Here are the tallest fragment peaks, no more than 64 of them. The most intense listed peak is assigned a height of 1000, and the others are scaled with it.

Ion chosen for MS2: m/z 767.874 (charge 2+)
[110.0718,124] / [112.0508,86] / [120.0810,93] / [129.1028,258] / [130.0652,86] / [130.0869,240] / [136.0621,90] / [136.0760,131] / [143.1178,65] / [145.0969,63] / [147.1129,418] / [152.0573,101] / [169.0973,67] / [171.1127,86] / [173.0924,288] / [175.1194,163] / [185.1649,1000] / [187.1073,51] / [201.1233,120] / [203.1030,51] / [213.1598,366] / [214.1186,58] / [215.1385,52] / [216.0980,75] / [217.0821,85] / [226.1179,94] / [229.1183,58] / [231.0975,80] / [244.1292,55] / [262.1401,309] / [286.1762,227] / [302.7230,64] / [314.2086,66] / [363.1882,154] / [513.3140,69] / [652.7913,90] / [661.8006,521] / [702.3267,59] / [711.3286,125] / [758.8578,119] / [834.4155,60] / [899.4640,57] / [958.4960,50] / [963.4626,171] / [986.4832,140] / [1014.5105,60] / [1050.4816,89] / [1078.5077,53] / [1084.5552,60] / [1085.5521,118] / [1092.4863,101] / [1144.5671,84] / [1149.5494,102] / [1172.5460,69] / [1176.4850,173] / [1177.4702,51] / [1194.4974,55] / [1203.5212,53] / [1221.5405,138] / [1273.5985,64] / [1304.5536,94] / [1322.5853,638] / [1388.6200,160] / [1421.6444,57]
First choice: LVTEEEREWTDK [99%]
Modified residues: none | Protein match: Dynein heavy chain, cytoplasmic (dhc-1, Q19020) | Location: 2779-2790 | Protein's organism: Caenorhabditis elegans | Residues the ladder does not order: R7-E8
Peaks accounted for: y1-H2O (129.1028), y1-NH3 (130.0869), y1 (147.1129), a2 (185.1649), VT internal (201.1233), TE-CO internal (203.1030), b2 (213.1598), TD internal (217.0821), TE internal (231.0975), y2-H2O (244.1292), y2 (262.1401), b3 (314.2086), y3 (363.1882), y10-H2O++ (652.7913), y10++ (661.8006), y11-H2O++ (702.3267), y11++ (711.3286), prec-H2O++ (758.8578), y6 (834.4155), y7 (963.4626), b8 (986.4832), y8 (1092.4863), a9 (1144.5671), b9 (1172.5460), y9-H2O (1203.5212), y9 (1221.5405), b10 (1273.5985), y10-H2O (1304.5536), y10 (1322.5853), b11 (1388.6200), y11 (1421.6444)

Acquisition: Species listed for the study: Caenorhabditis elegans and Homo sapiens. Protease for the digest: trypsin. Spectra from Q Exactive HF, fragmentation method HCD.